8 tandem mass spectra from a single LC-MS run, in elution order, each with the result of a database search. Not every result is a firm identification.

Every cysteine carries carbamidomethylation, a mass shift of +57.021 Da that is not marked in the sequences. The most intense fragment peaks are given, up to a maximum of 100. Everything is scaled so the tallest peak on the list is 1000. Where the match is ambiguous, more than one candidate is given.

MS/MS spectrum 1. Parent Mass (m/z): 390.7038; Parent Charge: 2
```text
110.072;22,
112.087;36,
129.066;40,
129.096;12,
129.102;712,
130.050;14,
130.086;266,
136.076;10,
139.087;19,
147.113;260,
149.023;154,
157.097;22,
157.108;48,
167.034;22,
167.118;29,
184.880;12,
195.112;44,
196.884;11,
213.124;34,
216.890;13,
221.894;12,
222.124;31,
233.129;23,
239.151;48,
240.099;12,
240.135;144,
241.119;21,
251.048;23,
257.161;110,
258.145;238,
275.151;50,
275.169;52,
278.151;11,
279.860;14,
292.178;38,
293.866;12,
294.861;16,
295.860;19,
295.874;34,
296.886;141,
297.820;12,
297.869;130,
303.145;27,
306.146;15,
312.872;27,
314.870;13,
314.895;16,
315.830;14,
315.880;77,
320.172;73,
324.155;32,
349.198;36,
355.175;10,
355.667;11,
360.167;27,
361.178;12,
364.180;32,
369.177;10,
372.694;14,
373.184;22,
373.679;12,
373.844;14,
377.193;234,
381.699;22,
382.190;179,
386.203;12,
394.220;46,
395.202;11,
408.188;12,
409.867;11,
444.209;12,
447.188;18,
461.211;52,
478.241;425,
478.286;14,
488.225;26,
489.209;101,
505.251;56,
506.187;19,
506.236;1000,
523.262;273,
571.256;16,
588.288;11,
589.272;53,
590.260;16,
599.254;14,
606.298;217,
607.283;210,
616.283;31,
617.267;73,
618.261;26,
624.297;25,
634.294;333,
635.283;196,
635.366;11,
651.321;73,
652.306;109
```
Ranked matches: unknown

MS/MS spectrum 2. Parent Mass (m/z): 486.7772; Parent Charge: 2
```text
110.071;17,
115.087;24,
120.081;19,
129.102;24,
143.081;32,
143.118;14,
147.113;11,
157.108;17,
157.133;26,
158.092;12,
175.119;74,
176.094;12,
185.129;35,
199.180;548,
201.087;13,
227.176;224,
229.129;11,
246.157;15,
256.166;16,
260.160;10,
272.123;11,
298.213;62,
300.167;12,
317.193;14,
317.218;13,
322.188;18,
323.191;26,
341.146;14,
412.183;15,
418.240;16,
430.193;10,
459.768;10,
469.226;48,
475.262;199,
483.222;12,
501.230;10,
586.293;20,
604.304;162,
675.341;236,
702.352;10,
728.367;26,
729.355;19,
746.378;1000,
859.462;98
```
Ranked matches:
1. IIAAEGTAAR - confident, 99%
Chemical formula: C41H73N13O14 | Matched intensity: 91% | Order not shown by the fragments: none
What each peak is: 746.378 = y8 | 199.180 = a2 | 675.341 = y7 | 227.176 = b2 | 475.262 = y5 | 604.304 = y6 | 859.462 = y9 | 175.119 = y1 | 298.213 = b3 | 185.129 = int. IA | 143.081 = int. AA | 728.367 = y8-H2O | 157.133 = int. IA-CO | 115.087 = int. AA-CO | 586.293 = y6-H2O | 729.355 = y8-NH3 | 157.108 = y1-H2O | 256.166 = int. IAA | 418.240 = y4 | 246.157 = y2 | 317.193 = y3 | 201.087 = int. AE | 158.092 = y1-NH3 | 300.167 = y3-NH3 | 229.129 = y2-NH3 | 272.123 = int. AAE

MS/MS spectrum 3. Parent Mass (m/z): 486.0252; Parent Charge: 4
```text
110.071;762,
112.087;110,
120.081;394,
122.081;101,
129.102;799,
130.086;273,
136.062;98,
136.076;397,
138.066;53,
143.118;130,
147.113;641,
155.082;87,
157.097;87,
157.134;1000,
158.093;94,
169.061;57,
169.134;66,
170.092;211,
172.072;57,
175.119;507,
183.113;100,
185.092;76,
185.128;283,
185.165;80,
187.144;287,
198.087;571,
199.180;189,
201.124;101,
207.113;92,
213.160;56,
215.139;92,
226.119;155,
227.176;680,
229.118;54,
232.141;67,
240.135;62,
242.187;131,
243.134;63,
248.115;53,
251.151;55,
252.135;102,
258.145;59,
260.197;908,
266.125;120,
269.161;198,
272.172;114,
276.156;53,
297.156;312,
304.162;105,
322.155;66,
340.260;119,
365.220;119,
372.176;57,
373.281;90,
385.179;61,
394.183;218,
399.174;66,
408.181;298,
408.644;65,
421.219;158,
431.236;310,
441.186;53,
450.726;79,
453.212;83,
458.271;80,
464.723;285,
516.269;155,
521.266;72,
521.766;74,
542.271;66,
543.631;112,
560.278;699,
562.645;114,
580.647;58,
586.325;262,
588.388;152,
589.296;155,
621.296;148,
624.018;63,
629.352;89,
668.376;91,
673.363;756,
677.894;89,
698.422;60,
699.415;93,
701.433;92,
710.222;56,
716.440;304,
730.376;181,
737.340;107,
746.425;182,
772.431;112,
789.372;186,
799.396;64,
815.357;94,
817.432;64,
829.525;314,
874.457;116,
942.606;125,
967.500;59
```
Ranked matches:
1. AIAGHHSSTHLLQTALRK - confident, 99%
Chemical formula: C84H141N29O24 | Matched intensity: 30% | Order not shown by the fragments: G4-H5, S7-H10, T14-R17
What each peak is: 157.134 = a2 | 129.102 = y1-H2O | 110.071 = immonium H | 147.113 = y1 | 829.525 = y7 | 716.440 = y6 | 185.128 = b2 | 130.086 = y1-NH3 | 586.325 = y16(3+) | 746.425 = y13(2+) | 588.388 = y5 | 942.606 = y8 | 266.125 = int. AGH | 562.645 = y15(3+) | 112.087 = immonium R-NH3 | 699.415 = y6-NH3 | 677.894 = y12(2+) | 624.018 = y17(3+)

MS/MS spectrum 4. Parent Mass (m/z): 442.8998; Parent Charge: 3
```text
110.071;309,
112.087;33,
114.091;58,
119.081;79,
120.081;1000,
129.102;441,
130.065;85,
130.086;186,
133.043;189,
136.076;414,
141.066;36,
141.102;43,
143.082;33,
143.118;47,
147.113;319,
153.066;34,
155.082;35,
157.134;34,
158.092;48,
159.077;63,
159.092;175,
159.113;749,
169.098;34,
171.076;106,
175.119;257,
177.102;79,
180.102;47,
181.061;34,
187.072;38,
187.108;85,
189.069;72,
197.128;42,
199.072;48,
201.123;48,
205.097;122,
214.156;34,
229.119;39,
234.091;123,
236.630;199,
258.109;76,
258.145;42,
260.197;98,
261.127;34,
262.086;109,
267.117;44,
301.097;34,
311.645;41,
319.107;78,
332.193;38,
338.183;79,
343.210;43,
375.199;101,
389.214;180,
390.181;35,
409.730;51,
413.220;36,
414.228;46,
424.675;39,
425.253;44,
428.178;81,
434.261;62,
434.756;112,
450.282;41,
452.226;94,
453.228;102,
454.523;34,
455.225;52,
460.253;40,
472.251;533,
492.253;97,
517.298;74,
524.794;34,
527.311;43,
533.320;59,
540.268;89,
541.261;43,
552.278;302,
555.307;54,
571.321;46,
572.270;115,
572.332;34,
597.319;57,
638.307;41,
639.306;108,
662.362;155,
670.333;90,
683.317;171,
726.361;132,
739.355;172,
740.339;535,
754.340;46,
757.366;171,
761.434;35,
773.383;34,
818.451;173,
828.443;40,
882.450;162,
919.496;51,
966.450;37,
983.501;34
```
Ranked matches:
1. RPGMINSVPAER - doubtful, 25%
2. TCQAHQVLEIK - doubtful, 5%
Another sequence also explains some of the peaks.
What each peak is (best match): 472.251 = y4 | 175.119 = y1 | 236.630 = y4(2+) | 739.355 = b7-NH3 | 375.199 = y3 | 555.307 = b5 | 455.225 = y4-NH3 | 158.092 = y1-NH3 | 571.321 = y5 | 527.311 = a5 | 112.087 = immonium R-NH3
Apparently also in the isolation window: SVCTGVEM(+15.99)FRK [z=3] - 147.113 = y1 | 187.108 = b2 | 450.282 = y3 | 597.319 = y4 | 726.361 = y5 | 882.450 = y7 | 983.501 = y8

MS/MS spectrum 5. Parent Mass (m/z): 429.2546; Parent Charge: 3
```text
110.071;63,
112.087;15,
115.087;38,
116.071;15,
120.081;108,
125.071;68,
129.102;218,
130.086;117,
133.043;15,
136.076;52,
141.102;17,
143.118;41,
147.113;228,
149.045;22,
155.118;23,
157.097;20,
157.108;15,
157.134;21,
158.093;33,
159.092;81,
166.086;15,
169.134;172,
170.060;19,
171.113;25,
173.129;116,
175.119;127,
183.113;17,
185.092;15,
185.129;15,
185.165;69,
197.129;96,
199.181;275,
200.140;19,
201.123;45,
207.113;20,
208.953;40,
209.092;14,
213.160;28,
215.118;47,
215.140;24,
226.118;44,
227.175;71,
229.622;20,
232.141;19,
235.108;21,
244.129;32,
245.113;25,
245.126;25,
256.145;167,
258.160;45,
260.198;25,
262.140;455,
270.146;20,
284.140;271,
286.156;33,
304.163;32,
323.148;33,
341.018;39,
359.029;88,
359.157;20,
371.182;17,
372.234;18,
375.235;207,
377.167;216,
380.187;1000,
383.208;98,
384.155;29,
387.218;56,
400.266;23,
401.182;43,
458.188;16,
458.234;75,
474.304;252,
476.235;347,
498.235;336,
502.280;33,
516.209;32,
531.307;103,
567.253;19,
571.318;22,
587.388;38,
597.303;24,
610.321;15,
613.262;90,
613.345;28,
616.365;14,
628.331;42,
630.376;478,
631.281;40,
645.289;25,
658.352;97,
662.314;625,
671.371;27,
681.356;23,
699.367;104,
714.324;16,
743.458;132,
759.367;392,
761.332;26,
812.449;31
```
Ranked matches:
1. KLEEAGAIVISR - fairly confident, 90%
Chemical formula: C56H100N16O18 | Matched intensity: 11% | Order not shown by the fragments: K1-A5, I10-S11
What each peak is: 474.304 = y4 | 375.235 = y3 | 175.119 = y1 | 699.367 = b7 | 628.331 = b6 | 587.388 = y5 | 158.093 = y1-NH3 | 286.156 = b5(2+) | 812.449 = b8 | 671.371 = a7 | 245.126 = y2-NH3 | 681.356 = b7-H2O | 112.087 = immonium R-NH3 | 610.321 = b6-H2O | 157.108 = y1-H2O
Apparently also in the isolation window: VPWVDDK [z=2] - 147.113 = y1 | 197.129 = b2 | 262.140 = y2 | 377.167 = y3 | 383.208 = b3 | 476.235 = y4 | 597.303 = b5 | 662.314 = y5 | 759.367 = y6

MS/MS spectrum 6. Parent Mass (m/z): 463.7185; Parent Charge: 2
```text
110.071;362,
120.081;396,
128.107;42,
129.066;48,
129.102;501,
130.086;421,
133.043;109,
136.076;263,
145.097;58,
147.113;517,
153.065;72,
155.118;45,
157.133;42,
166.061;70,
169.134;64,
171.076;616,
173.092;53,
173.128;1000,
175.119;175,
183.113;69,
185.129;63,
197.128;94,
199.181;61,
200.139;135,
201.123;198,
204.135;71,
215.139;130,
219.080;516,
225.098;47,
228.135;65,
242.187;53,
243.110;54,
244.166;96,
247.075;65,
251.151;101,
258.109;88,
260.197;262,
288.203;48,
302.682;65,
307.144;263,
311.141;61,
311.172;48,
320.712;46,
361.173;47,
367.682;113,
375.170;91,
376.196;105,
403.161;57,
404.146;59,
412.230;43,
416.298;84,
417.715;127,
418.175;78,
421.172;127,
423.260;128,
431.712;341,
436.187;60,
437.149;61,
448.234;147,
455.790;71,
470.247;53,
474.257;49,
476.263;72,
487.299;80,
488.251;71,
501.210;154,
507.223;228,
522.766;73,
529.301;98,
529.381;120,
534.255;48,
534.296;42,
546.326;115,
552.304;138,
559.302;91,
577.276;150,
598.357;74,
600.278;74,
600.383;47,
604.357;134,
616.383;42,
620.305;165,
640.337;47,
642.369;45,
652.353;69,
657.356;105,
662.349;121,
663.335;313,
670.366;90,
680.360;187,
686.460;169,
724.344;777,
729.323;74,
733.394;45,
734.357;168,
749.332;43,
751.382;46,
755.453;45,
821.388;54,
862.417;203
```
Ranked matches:
1. DMQEYLK - fairly confident, 85%
Chemical formula: C40H63N9O14S | Matched intensity: 26% | Order not shown by the fragments: D1-M2
What each peak is: 147.113 = y1 | 219.080 = a2 | 129.102 = y1-H2O | 130.086 = y1-NH3 | 663.335 = y5-NH3 | 136.076 = immonium Y | 260.197 = y2 | 680.360 = y5 | 552.304 = y4 | 423.260 = y3 | 421.172 = int. QEY | 662.349 = y5-H2O | 247.075 = b2 | 403.161 = int. QEY-H2O | 534.255 = int. QEYL | 534.296 = y4-H2O
Apparently also in the isolation window: KITADQLLAECK [z=3] - 242.187 = b2 | 307.144 = y2 | 436.187 = y3 | 507.223 = y4 | 529.301 = b5 | 620.305 = y5 | 657.356 = b6 | 733.394 = y6

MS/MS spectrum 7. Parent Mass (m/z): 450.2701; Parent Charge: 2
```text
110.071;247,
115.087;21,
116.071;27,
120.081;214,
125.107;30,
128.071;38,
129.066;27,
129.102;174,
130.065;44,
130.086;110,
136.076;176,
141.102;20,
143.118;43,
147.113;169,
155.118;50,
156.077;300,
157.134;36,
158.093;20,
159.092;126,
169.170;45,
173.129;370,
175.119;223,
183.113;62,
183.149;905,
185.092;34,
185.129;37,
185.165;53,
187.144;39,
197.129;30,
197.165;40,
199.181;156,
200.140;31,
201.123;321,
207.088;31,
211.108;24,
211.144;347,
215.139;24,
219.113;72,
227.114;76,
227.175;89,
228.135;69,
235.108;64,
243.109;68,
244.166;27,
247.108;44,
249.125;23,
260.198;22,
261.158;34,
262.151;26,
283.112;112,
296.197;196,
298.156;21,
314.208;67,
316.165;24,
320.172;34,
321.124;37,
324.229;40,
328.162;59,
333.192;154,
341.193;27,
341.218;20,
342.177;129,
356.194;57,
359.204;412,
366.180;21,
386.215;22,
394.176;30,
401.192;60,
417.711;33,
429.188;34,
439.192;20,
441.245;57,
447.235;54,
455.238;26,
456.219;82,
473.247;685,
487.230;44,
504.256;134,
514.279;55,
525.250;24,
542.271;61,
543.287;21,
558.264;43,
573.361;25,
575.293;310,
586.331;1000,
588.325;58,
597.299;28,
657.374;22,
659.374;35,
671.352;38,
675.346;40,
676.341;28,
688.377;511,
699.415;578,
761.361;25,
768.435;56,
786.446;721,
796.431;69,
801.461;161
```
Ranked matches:
1. LSILNPSR - confident, 99%
Chemical formula: C39H70N12O12 | Matched intensity: 46% | Order not shown by the fragments: none
What each peak is: 586.331 = y5 | 786.446 = y7 | 473.247 = y4 | 699.415 = y6 | 359.204 = y3 | 173.129 = a2 | 201.123 = b2 | 175.119 = y1 | 296.197 = b3-H2O | 199.181 = int. IL-CO | 342.177 = y3-NH3 | 227.175 = int. IL | 456.219 = y4-NH3 | 228.135 = int. LN | 314.208 = b3 | 183.113 = b2-H2O | 768.435 = y7-H2O | 185.092 = int. PS | 200.140 = int. LN-CO | 341.193 = y3-H2O | 262.151 = y2 | 455.238 = y4-H2O | 158.093 = y1-NH3 | 341.218 = int. ILN

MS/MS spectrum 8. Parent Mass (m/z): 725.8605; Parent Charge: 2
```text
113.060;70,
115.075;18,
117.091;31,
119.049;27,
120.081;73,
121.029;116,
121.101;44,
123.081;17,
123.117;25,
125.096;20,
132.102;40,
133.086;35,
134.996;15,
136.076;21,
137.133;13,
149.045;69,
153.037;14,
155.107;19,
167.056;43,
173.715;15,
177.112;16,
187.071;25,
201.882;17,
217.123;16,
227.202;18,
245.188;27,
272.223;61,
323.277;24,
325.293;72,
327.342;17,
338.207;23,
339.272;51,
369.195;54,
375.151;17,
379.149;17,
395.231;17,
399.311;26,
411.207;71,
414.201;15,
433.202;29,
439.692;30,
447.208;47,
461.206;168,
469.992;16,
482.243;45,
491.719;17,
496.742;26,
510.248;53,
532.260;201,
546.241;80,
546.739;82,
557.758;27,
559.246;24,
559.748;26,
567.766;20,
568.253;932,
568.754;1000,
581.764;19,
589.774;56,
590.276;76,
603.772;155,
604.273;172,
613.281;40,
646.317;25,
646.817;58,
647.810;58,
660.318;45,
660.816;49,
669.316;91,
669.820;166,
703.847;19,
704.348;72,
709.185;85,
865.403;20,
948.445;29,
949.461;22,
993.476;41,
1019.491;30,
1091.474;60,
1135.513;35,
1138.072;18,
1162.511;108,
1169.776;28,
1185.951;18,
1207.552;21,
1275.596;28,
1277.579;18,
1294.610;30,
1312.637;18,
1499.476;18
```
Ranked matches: unidentified

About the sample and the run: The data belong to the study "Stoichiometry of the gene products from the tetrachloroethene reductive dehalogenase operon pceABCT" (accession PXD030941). The analysed material came from Dehalobacter restrictus. Sonication lysis, ultracentrifugation into soluble and membrane fractions, RapiGest, reduction/alkylation, Trypsin/LysC digestion, C18 stage tip; nanoLC C18 150 min gradient on Orbitrap Exploris 480, DDA top10 HCD. Protease for the digest: trypsin. Fragmentation by HCD; spectra measured on Orbitrap Exploris 480.